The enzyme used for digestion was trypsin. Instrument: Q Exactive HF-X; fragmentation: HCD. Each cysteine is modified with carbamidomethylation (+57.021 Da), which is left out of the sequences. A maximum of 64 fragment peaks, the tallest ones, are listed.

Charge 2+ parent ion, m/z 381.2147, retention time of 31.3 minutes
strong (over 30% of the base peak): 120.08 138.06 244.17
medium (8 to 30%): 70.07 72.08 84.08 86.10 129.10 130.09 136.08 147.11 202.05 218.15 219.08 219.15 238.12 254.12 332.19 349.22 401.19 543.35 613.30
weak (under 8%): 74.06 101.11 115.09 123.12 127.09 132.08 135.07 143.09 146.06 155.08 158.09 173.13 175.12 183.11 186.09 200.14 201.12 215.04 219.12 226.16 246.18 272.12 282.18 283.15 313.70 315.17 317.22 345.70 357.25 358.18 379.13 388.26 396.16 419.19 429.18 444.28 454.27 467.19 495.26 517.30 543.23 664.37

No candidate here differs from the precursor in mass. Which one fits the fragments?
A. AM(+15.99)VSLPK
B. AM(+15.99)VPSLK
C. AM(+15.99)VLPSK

Answer: A

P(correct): 99%
Peak annotations: 70.07 -> imm P, 72.08 -> imm V, 84.08 -> imm K-NH3, 86.10 -> imm L/I, 101.11 -> imm K, 129.10 -> y(1)-H2O, 130.09 -> y(1)-NH3, 147.11 -> y(1), 155.08 -> b(2)-CH4SO, 219.08 -> b(2), 226.16 -> y(2)-H2O, 244.17 -> y(2), 313.70 -> y(6)-CH4SO++, 345.70 -> y(6)++, 349.22 -> prec-CH4SO++, 357.25 -> y(3), 444.28 -> y(4), 454.27 -> b(5)-CH4SO, 543.35 -> y(5)